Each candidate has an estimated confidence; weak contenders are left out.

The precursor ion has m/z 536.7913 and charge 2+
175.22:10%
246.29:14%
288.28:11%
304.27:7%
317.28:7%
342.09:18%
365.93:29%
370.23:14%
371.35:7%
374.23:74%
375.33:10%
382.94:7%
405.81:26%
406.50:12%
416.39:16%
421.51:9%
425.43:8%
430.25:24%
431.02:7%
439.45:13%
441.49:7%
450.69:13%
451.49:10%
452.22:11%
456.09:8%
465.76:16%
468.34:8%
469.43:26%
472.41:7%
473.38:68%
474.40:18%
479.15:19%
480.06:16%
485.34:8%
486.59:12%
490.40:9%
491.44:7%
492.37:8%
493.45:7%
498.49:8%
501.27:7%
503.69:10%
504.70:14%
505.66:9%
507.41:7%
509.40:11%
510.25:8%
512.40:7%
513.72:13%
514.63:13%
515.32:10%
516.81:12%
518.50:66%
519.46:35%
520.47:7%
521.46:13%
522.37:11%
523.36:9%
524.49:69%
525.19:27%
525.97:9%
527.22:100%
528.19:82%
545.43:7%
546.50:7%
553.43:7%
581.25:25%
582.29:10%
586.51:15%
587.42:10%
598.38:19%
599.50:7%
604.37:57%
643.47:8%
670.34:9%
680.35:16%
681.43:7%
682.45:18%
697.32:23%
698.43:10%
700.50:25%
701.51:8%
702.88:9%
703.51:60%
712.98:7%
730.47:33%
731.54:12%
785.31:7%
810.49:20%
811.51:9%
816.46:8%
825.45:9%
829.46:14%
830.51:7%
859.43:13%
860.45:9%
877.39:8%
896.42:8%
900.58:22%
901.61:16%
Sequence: AANLVNSDLR (very high, 98%)
Modified residues: none
Formula: C44H77N15O16
Precursor error: +0.7 ppm
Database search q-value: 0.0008
Neutral mass: 1071.568 Da
Residues the ladder does not order: A1-N3
Fragment matches: y(4)-NH3 (473.38), y(6) (703.51), y(5) (604.37), b(5) (469.43), y(4)-NH3+i (474.40), b(4) (370.23), y(2) (288.28), y(1) (175.22), y(4) (490.40), b(7) (670.34), y(7) (816.46), b(8) (785.31), y(4)-H2O (472.41)

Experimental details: The sample material stems from Magallana gigas. Recorded for this sample: material: gill mitochondria. Enzymatic digestion was performed using trypsin. Ion dissociation was performed by CID. MS2 resolution: low (0.5 m/z tolerance).